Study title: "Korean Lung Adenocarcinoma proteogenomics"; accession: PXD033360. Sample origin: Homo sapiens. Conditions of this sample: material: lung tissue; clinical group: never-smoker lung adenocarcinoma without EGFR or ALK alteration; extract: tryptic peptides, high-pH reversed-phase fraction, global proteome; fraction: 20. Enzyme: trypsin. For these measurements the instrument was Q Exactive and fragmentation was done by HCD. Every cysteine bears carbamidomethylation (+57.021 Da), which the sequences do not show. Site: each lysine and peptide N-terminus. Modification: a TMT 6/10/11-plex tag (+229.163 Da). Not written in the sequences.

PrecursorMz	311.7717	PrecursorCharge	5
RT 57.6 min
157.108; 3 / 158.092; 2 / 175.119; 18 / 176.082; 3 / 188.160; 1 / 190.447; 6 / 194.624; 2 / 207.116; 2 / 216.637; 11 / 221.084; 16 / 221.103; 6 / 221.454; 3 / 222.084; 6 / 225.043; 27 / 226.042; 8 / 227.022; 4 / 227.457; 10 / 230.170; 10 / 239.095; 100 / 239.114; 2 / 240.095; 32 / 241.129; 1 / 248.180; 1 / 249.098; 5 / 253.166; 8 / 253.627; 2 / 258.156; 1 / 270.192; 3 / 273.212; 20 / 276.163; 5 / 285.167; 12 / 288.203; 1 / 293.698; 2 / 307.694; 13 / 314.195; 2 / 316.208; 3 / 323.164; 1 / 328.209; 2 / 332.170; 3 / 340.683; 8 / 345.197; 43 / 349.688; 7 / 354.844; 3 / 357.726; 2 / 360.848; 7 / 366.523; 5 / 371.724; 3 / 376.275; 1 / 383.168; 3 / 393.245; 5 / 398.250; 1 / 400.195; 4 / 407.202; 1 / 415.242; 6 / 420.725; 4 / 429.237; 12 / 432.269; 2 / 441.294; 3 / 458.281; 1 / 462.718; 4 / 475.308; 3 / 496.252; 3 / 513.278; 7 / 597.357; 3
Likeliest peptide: DLRQDEHTRR - confident, 99%
Elemental formula: C60[13C]4H108N23[15N]O21
Calculated monoisotopic mass: 1553.8225 Da
Matched intensity: 39%
Bonds covered: 8 of 9
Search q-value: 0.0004
Source protein: Rho-related GTP-binding protein RhoC (RHOC, P08134)
Location: 120-129
Organism: Homo sapiens
Neutral mass: 1553.822 Da
Peak identities: 175.119 (y1); 432.269 (y3); 216.637 (y3^2); 285.167 (y4^2); 190.447 (y4^3); 349.688 (y5^2); 407.202 (y6^2); 366.523 (y8^3); 345.197 (b1); 458.281 (b2); 307.694 (b3^2); 371.724 (b4^2); 429.237 (b5^2); 157.108 (y1-H2O); 158.092 (y1-NH3); 314.195 (y2-NH3); 415.242 (y3-NH3); 276.163 (y4-H2O^2); 340.683 (y5-H2O^2); 462.718 (y7-NH3^2); 597.357 (b3-NH3); 420.725 (b5-NH3^2); 398.250 (internal-LRQ); 400.195 (internal-RQD); 513.278 (internal-LRQD); 230.170 (intact tag)